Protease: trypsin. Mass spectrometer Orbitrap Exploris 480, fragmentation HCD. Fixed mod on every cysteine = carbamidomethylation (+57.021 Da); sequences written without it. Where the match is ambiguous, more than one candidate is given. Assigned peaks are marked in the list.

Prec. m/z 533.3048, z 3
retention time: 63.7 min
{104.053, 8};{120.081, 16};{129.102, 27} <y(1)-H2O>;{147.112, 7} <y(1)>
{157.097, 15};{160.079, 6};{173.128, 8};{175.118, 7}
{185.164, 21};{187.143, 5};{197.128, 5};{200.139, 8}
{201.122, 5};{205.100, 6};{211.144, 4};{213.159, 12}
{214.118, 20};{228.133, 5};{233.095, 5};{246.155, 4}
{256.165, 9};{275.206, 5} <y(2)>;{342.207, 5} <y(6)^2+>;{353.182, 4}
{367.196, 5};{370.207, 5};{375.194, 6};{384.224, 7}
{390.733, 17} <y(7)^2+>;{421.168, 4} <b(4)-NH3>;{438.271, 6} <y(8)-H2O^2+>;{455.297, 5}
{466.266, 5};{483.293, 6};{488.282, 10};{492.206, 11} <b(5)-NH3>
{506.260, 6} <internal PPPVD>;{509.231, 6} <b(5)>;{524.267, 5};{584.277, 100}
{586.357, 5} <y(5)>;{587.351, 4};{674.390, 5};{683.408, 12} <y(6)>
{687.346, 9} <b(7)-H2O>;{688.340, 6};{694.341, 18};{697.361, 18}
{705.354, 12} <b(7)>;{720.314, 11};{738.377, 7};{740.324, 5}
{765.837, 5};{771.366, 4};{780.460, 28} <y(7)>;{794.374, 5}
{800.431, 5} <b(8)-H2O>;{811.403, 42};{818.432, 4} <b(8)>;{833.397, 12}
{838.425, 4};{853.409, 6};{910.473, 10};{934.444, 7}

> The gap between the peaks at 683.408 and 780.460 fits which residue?
Gap: 97.052 | Match: proline (P) | Residue mass: 97.053

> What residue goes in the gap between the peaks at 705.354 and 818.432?
The two peaks differ by 113.078; this matches leucine or isoleucine (L/I), residue mass 113.084.

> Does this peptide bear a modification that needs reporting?
The answer is no.

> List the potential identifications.
QPDPAPVIPPPVDKK
Assignment confidence: very strong

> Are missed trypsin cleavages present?
1, namely after K14.